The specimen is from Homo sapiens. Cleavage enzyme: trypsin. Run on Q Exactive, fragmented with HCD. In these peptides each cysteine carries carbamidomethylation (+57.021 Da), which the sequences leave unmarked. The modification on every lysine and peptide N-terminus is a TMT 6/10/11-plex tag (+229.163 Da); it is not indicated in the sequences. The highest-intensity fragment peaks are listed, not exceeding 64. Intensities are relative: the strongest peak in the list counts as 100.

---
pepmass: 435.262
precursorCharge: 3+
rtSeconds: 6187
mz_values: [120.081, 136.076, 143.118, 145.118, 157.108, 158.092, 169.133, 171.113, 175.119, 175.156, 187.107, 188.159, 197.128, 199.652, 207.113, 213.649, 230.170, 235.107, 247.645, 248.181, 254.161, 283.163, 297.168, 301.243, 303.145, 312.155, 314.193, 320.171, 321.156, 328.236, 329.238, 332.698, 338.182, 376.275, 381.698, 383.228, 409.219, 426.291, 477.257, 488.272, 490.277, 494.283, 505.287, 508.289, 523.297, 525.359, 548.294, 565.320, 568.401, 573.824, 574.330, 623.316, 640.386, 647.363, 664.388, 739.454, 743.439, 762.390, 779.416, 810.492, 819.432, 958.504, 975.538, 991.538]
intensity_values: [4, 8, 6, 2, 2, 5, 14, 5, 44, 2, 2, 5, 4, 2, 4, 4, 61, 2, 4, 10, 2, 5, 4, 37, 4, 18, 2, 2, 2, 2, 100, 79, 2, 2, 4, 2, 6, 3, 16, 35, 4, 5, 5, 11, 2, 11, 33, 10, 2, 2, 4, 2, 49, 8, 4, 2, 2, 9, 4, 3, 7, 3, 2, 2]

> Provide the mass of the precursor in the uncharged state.
Taking the proton mass 1.00728 off the m/z and then multiplying by 3 gives 1302.764 Da.

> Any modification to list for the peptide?
None.

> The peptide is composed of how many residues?
9 residues long.

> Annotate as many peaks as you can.
329.238: b1, 332.698: y5++, 230.170: intact tag, 640.386: b4, 175.119: y1, 301.243: a1, 488.272: y8++, 548.294: y4-NH3, 312.155: int(PVD), 477.257: y3-NH3, 169.133: int(PV-CO), 525.359: b3, 565.320: y4, 762.390: y6-NH3, 136.076: imm(Y), 647.363: y5-NH3, 143.118: int(VA-CO), 283.163: y4++, 171.113: int(VA), 158.092: y1-NH3, 494.283: y3, 197.128: int(PV), 664.388: y5, 247.645: y3++, 207.113: int(AY-CO), 490.277: int(VAYR), 779.416: y6, 381.698: y6-NH3++, 958.504: y8-NH3, 426.291: b2, 810.492: b6, 975.538: y8, 157.108: y1-H2O, 314.193: y2-NH3, 320.171: int(YR), 235.107: int(AY), 739.454: b5

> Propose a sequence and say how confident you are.
* VPVDVAYRR | 0.99

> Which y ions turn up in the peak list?
y1, y3, y4, y5, y6 and y8.

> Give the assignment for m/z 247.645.
m/z: 247.645 | Ion: y3++ | Description: the last 3 residues (YRR), charge 2+

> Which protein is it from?
Plectin (PLEC, Q15149), residues 2961 to 2969; it is shared, with other genes numbering 1.

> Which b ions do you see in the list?
b1, b2, b3, b4, b5 and b6.